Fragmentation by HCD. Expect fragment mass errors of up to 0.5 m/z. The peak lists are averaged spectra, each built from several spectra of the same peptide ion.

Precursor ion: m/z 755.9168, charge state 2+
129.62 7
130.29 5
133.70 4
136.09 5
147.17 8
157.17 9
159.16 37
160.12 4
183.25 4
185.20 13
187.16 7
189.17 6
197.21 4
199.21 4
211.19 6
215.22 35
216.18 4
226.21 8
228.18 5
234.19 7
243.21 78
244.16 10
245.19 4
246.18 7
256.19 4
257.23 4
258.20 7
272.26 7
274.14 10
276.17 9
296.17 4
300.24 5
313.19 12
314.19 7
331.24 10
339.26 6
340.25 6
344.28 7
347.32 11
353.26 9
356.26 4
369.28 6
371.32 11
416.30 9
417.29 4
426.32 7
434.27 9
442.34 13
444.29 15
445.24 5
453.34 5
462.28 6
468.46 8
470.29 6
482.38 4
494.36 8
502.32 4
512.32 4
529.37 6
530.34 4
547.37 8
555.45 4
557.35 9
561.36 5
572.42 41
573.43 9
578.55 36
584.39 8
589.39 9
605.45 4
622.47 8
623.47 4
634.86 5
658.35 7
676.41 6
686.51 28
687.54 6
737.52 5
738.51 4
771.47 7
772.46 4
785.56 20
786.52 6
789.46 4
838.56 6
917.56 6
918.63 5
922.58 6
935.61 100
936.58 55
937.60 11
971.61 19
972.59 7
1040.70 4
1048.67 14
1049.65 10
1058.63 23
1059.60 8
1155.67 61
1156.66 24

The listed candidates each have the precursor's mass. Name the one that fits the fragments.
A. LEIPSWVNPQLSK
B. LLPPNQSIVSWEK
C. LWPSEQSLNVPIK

A
b and y ions that find a matching peak: 15 for A, 4 for B and 3 for C.

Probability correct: 99%
Annotation:
| m/z | ion |
|---|---|
| 147.17 | y1 +K |
| 234.19 | y2 +S |
| 347.32 | y3 +L |
| 572.42 | y5 +PQ |
| 686.51 | y6 +N |
| 785.56 | y7 +V |
| 971.61 | y8 +W |
| 1058.63 | y9 +S |
| 1155.67 | y10 +P |
| 578.55 | y10^2 |
| 243.21 | b2 +LE |
| 356.26 | b3 +I |
| 453.34 | b4 +P |
| 555.45 | y5-NH3 |
| 1040.70 | y9-H2O |
| 922.58 | b8-NH3 |
| 215.22 | a2 |
| 512.32 | a5 |
| 159.16 | W immonium |
| 573.43 | y5 13C |
| 687.54 | y6 13C |
| 786.52 | y7 13C |
| 972.59 | y8 13C |
| 1059.60 | y9 13C |
| 1156.66 | y10 13C |